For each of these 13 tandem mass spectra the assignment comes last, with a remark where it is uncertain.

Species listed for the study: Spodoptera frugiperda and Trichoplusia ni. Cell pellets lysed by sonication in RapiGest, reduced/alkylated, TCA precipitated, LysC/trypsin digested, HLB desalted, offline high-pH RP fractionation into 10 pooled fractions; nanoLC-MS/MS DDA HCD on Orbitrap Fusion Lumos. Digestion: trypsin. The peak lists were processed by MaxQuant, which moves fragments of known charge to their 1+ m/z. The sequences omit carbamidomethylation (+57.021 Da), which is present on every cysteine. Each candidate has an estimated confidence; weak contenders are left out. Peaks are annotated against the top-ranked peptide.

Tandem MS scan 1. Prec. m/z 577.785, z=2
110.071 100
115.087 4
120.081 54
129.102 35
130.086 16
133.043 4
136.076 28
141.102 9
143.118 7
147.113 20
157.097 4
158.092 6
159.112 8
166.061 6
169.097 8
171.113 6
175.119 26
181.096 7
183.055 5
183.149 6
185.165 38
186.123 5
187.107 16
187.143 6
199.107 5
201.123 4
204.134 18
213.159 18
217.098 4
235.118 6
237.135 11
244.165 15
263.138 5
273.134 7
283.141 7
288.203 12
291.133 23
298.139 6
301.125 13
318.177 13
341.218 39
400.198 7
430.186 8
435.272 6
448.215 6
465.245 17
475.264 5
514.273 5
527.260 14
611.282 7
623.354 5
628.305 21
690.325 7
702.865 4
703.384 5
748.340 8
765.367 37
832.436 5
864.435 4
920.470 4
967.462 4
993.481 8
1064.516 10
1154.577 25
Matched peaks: 110.071 = Imm-H, 120.081 = Imm-F, 129.102 = y1-H2O, 130.086 = y1-NH3, 136.076 = Imm-Y, 147.113 = y1, 186.123 = y2-H2O, 187.107 = y2-NH3, 204.134 = y2, 237.135 = internal-VH, 263.138 = a2, 291.133 = b2, 318.177 = y3, 400.198 = internal-VHY, 448.215 = y4-NH3, 465.245 = y4, 527.260 = b4, 611.282 = y5-NH3, 628.305 = y5, 690.325 = b5, 748.340 = y6-NH3, 765.367 = y6, 864.435 = y7
Peptide call: (fo)-YVVHYFNGK - 0.90

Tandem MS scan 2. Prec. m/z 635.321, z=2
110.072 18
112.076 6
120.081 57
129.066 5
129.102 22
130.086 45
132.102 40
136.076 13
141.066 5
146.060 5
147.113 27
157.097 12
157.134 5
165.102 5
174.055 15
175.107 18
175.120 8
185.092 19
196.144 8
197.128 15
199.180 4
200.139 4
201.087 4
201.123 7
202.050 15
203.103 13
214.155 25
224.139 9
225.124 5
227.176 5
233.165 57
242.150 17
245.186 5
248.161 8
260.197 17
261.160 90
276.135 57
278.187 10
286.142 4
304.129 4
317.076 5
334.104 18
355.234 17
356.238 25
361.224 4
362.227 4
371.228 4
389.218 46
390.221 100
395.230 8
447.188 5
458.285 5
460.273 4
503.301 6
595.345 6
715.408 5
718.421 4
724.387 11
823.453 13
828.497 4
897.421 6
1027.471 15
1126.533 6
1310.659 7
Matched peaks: 120.081 = Imm-F, 129.102 = y1-H2O, 130.086 = y1-NH3, 147.113 = y1, 248.161 = y2, 334.104 = b2, 395.230 = y3, 447.188 = b3, 595.345 = y5, 724.387 = y6, 823.453 = y7
Peptide call: W(diox)DIVESLFTK - 0.90

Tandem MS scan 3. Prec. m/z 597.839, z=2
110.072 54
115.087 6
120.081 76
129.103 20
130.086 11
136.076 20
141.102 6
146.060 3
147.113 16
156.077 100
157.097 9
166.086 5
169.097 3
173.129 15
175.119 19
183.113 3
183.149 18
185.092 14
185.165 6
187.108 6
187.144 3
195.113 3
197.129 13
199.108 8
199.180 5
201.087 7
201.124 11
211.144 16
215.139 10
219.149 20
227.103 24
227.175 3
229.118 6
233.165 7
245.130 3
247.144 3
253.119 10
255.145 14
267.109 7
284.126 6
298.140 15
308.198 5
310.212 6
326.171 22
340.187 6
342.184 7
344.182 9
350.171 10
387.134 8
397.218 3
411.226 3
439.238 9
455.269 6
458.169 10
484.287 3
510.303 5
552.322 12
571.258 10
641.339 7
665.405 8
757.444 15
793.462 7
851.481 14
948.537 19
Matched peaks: 110.072 = Imm-H, 120.081 = Imm-F, 156.077 = y1, 219.149 = a2, 247.144 = b2, 267.109 = y2-NH3, 308.198 = internal-PPL, 342.184 = internal-PLM, 397.218 = y3, 439.238 = internal-PPLM, 455.269 = internal-PLMI, 510.303 = y4, 552.322 = internal-PPLMI, 641.339 = y5, 665.405 = internal-PPLMIL, 851.481 = y7, 948.537 = y8
Peptide call: FVPPLMILQH - 0.99

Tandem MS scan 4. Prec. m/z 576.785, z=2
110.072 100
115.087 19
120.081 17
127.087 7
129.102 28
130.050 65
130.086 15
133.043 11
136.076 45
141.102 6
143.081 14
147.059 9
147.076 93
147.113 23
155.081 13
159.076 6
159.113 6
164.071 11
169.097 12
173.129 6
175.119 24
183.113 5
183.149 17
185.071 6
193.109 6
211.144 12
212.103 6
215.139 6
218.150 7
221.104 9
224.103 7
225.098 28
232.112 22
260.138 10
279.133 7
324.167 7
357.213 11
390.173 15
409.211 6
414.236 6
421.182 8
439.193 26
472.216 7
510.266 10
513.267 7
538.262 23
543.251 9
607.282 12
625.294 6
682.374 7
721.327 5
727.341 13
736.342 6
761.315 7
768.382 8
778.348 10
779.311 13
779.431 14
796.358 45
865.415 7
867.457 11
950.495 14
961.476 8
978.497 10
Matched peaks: 110.072 = Imm-H, 127.087 = internal-GP-CO, 130.050 = y1-NH3, 147.076 = y1, 155.081 = internal-GP, 183.149 = internal-PL-CO, 211.144 = internal-PL, 225.098 = b2, 324.167 = b3, 357.213 = y3, 390.173 = b8-NH3++, 414.236 = y4, 421.182 = b4-H2O, 439.193 = b4, 510.266 = a5, 538.262 = b5, 607.282 = b6-H2O, 625.294 = b6, 721.327 = b7-H2O, 778.348 = b8-H2O, 796.358 = b8
Peptide call: HSVDVSNGPLQ - 0.99

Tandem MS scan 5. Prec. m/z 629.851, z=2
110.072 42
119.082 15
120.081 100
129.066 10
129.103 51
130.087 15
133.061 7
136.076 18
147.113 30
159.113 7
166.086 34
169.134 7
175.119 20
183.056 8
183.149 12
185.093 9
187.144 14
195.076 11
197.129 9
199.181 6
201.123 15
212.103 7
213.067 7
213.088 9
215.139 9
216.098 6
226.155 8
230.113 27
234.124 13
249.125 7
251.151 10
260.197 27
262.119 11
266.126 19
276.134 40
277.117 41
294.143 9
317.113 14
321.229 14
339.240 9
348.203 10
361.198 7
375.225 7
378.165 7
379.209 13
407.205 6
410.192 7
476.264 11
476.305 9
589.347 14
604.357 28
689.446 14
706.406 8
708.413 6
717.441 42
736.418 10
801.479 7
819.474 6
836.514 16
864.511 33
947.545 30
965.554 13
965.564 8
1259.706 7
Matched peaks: 110.072 = Imm-H, 120.081 = Imm-F, 166.086 = y1, 226.155 = b2, 276.134 = y2-H2O, 277.117 = y2-NH3, 294.143 = y2, 321.229 = b3-H2O, 339.240 = b3, 348.203 = internal-PLH, 378.165 = y3-NH3, 379.209 = internal-LHQ, 476.264 = internal-PLHQ, 589.347 = internal-PLHQL, 604.357 = b5, 689.446 = a6, 717.441 = b6, 736.418 = internal-PLHQLF, 836.514 = a7, 864.511 = b7, 947.545 = b8-H2O, 965.554 = b8
Peptide call: KPLHQLFTQF - 0.99

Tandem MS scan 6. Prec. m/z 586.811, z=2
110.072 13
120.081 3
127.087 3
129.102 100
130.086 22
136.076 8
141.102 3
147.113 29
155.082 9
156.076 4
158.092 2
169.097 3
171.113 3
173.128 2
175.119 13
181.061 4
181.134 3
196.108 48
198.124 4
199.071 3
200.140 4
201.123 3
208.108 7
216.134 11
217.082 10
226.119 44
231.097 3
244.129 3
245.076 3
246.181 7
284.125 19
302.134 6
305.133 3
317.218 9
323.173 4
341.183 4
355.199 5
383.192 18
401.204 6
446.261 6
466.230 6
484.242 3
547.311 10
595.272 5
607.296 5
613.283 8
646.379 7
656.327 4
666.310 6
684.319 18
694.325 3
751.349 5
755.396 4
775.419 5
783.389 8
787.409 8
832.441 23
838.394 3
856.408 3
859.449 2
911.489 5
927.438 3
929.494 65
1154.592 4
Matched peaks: 129.102 = y1-H2O, 130.086 = y1-NH3, 147.113 = y1, 216.134 = a2, 226.119 = b2-H2O, 244.129 = b2, 246.181 = y2, 284.125 = internal-PGE, 302.134 = internal-TEA, 317.218 = y3, 323.173 = b3-H2O, 341.183 = b3, 383.192 = internal-PGEV, 401.204 = internal-VTEA, 446.261 = y4, 484.242 = internal-PGEVT, 547.311 = y5, 613.283 = internal-PGEVTE, 646.379 = y6, 775.419 = y7, 832.441 = y8, 838.394 = b8-H2O, 856.408 = b8, 911.489 = y9-H2O, 927.438 = b9, 929.494 = y9
Peptide call: (fo)-SKPGEVTEAVK - 0.90

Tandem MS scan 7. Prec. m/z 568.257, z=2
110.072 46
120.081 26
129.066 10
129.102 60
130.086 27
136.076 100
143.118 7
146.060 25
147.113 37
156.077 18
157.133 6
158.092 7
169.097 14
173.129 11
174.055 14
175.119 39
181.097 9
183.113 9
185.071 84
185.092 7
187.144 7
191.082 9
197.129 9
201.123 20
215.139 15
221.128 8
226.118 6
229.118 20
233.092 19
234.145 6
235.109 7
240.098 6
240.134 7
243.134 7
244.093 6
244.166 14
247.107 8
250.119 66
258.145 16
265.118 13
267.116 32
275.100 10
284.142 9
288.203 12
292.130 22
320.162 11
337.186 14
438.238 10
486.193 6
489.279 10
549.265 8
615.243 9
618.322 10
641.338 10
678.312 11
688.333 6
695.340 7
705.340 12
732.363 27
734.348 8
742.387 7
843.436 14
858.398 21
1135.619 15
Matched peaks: 129.102 = y1-H2O, 130.086 = y1-NH3, 136.076 = Imm-Y, 147.113 = y1, 250.119 = a2, 284.142 = y4++, 320.162 = y2-NH3, 337.186 = y2, 438.238 = y3, 549.265 = y4-H2O, 678.312 = y5-NH3, 695.340 = y5, 858.398 = y6
Peptide call: NYYQETW(kyn)K - 0.90

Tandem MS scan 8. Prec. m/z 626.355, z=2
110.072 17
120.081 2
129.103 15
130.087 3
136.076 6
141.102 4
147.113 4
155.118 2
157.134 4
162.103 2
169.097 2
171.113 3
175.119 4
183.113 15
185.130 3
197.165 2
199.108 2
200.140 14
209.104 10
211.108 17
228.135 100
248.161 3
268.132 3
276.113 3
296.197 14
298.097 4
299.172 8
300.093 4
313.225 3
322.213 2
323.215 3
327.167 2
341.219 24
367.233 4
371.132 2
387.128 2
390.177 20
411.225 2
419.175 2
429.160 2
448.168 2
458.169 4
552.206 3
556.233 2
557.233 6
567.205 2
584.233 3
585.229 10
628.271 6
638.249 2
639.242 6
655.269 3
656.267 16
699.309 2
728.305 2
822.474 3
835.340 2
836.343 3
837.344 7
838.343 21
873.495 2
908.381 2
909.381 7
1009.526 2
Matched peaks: 129.103 = y1-H2O, 130.087 = y1-NH3, 136.076 = Imm-Y, 147.113 = y1, 248.161 = y2, 411.225 = y3, 822.474 = b8-H2O, 1009.526 = y9
Peptide call: KLEAAVLDYTK via the M+1 peak - 0.60

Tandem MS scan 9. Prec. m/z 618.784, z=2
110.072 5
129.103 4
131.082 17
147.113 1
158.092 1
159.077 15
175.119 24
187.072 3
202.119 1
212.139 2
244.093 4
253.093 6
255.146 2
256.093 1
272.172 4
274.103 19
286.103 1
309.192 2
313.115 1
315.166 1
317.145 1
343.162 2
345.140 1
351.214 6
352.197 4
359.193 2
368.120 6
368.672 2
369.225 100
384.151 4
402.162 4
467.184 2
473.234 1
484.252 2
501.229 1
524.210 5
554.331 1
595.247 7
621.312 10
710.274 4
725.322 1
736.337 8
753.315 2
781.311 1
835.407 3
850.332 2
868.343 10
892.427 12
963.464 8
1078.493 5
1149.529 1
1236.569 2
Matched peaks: 110.072 = Imm-H, 131.082 = a2, 158.092 = y1-NH3, 159.077 = b2, 175.119 = y1, 187.072 = internal-AD, 244.093 = internal-DAG, 253.093 = internal-DH, 255.146 = y2-NH3, 256.093 = b3-H2O, 272.172 = y2, 274.103 = b3, 317.145 = a4, 343.162 = internal-DAGV, 345.140 = b4, 351.214 = y3-H2O, 352.197 = y3-NH3, 368.120 = internal-DHD, 368.672 = y6++, 369.225 = y3, 384.151 = b5-H2O, 402.162 = b5, 473.234 = y9-H2O++, 484.252 = y4, 501.229 = b6, 621.312 = y5, 725.322 = a8, 736.337 = y6, 753.315 = b8, 835.407 = y7, 850.332 = b9-H2O, 868.343 = b9, 892.427 = y8, 963.464 = y9, 1078.493 = y10, 1149.529 = y11, 1236.569 = parent
Peptide call: SADAGVDHDPPR - 0.99

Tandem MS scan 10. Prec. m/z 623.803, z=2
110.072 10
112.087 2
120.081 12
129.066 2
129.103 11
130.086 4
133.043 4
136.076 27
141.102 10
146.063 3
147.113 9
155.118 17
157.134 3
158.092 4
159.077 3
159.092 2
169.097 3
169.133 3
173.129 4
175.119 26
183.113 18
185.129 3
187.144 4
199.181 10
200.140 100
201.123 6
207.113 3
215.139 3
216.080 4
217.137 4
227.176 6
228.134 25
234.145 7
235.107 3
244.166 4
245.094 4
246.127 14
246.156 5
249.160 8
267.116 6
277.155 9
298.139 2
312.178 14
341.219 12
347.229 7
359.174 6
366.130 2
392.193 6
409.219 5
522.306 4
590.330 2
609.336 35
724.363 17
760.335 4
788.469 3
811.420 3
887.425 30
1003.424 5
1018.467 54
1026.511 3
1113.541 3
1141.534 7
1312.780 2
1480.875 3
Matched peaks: 112.087 = Imm-R-NH3, 136.076 = Imm-Y, 158.092 = y1-NH3, 173.129 = internal-SL-CO, 175.119 = y1, 183.113 = internal-SL-H2O, 200.140 = a2, 201.123 = internal-SL, 207.113 = internal-YA-CO, 228.134 = b2, 235.107 = internal-YA, 246.156 = y2, 249.160 = internal-LY-CO, 277.155 = internal-LY, 359.174 = b3, 366.130 = internal-YDS, 392.193 = y3-NH3, 409.219 = y3, 522.306 = y4, 609.336 = y5, 724.363 = y6, 887.425 = y7, 1018.467 = y8, 1113.541 = y9-H2O
Peptide call: NIMYDSLYAR via the M+1 peak - 0.99

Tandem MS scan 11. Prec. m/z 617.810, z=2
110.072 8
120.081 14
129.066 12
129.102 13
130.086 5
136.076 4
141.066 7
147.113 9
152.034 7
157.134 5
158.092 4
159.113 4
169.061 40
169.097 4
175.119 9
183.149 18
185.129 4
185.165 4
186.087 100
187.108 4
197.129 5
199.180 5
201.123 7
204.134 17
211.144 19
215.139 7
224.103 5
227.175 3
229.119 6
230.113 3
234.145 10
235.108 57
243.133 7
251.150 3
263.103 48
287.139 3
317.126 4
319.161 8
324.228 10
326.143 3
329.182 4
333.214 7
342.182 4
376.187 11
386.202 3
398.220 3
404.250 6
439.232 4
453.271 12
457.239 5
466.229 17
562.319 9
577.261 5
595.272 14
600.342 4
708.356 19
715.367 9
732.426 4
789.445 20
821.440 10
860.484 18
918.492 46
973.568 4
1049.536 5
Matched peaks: 120.081 = Imm-F, 129.102 = y1-H2O, 130.086 = y1-NH3, 147.113 = y1, 158.092 = a2, 169.061 = b2-NH3, 183.149 = internal-PL-CO, 186.087 = b2, 187.108 = y2-NH3, 199.180 = internal-LL-CO, 204.134 = y2, 211.144 = internal-PL, 215.139 = internal-LE-CO, 227.175 = internal-LL, 235.108 = internal-FD-CO, 243.133 = internal-LE, 263.103 = internal-FD, 317.126 = b3, 319.161 = y3, 324.228 = internal-PLL, 342.182 = internal-MPL, 453.271 = internal-PLLE, 466.229 = y4, 577.261 = y5-H2O, 595.272 = y5, 600.342 = internal-PLLEF, 708.356 = y6, 715.367 = internal-PLLEFD, 821.440 = y7, 918.492 = y8, 1049.536 = y9
Peptide call: GQMPLLEFDGK - 0.99

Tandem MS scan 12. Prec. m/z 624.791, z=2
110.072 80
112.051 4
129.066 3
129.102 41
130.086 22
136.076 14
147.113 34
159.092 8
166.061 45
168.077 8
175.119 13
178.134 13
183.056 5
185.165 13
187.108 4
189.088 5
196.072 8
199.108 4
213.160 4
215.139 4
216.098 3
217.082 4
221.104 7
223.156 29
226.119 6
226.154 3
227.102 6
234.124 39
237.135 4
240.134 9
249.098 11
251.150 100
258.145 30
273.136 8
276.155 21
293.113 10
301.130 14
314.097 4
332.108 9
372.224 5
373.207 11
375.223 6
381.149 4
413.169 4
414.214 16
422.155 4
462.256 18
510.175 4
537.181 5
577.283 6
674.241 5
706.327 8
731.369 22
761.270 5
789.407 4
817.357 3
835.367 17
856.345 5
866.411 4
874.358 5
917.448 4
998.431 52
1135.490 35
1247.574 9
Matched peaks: 110.072 = Imm-H, 129.102 = y1-H2O, 130.086 = y1-NH3, 136.076 = Imm-Y, 147.113 = y1, 187.108 = internal-SV, 223.156 = a2, 251.150 = b2, 258.145 = y2-H2O, 273.136 = internal-HY-CO, 276.155 = y2, 293.113 = internal-YE, 301.130 = internal-HY, 314.097 = internal-EDS-H2O, 332.108 = internal-EDS, 375.223 = y3, 414.214 = b3, 422.155 = internal-YEE, 462.256 = y4, 537.181 = internal-YEED, 577.283 = y5, 706.327 = y6, 817.357 = y7-H2O, 835.367 = y7, 856.345 = b7-H2O, 874.358 = b7, 998.431 = y8, 1135.490 = y9
Peptide call: LHYEEDSVEK - 0.99

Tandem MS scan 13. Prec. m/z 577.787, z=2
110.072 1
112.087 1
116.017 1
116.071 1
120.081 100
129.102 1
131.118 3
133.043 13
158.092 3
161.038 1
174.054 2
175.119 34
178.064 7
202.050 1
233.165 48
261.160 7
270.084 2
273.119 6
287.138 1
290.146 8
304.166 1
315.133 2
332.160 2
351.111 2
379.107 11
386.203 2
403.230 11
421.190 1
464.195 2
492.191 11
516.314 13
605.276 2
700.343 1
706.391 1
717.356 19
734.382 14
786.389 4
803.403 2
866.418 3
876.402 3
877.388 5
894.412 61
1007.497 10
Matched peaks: 112.087 = Imm-R-NH3, 120.081 = Imm-F, 133.043 = Imm-C(cam), 158.092 = y1-NH3, 175.119 = y1, 233.165 = a2, 261.160 = b2, 273.119 = y2-NH3, 290.146 = y2, 304.166 = internal-W(diox)L-CO, 332.160 = internal-W(diox)L, 351.111 = internal-CW(diox)-CO, 379.107 = internal-CW(diox), 386.203 = y3-NH3, 403.230 = y3, 421.190 = b3, 492.191 = internal-LCW(diox), 516.314 = y4, 605.276 = internal-LCW(diox)L, 717.356 = y5-NH3, 734.382 = y5, 876.402 = y6-H2O, 877.388 = y6-NH3, 894.412 = y6, 1007.497 = y7
Peptide call: FLCW(diox)LLDR - 0.90